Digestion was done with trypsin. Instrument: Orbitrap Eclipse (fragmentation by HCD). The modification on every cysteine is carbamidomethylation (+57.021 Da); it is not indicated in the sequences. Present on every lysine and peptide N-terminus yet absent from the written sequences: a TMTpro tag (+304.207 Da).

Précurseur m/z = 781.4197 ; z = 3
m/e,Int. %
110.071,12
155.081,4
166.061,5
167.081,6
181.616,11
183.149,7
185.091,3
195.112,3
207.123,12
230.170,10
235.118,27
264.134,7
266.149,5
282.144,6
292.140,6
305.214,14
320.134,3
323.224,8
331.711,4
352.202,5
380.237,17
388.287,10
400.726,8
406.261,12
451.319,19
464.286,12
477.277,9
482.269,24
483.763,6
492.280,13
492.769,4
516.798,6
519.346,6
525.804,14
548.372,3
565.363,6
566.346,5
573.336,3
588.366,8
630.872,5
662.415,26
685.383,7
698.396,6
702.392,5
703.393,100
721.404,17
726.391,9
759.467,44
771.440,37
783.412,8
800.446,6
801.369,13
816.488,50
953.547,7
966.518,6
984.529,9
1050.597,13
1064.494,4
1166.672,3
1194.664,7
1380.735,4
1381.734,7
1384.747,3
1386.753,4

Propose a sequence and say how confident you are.
* TLS(+79.97)DPPSPLPHGPPNK | 0.99

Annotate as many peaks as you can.
703.393 [b4-H3PO4]; 816.488 [y5]; 759.467 [y4]; 771.440 [y12++]; 235.118 [internal-PH]; 662.415 [y3]; 451.319 [y1]; 380.237 [y4++]; 525.804 [y7++]; 305.214 [cleaved tag]; 1050.597 [y7]; 801.369 [b4]; 492.280 [internal-PPSPL]; 406.261 [b1]; 110.071 [Imm-H]; 207.123 [internal-PH-CO]; 984.529 [b7-H3PO4]; 477.277 [y6++]; 588.366 [b3-H3PO4]; 953.547 [y6]; 1194.664 [b9-H3PO4]; 264.134 [internal-PPS-H2O]; 565.363 [y2]; 167.081 [internal-PS-H2O]; 800.446 [b5-H3PO4]; 519.346 [b2]; 282.144 [internal-PPS]; 292.140 [internal-PHG]; 630.872 [y9++]; 331.711 [y3++]; 155.081 [internal-GP]; 1064.494 [b7-H2O]; 185.091 [internal-PS]; 195.112 [internal-PP]

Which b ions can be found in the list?
b1, b2 and b4.

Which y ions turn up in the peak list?
y1, y2, y3, y4, y5, y6, y7, y9 and y12.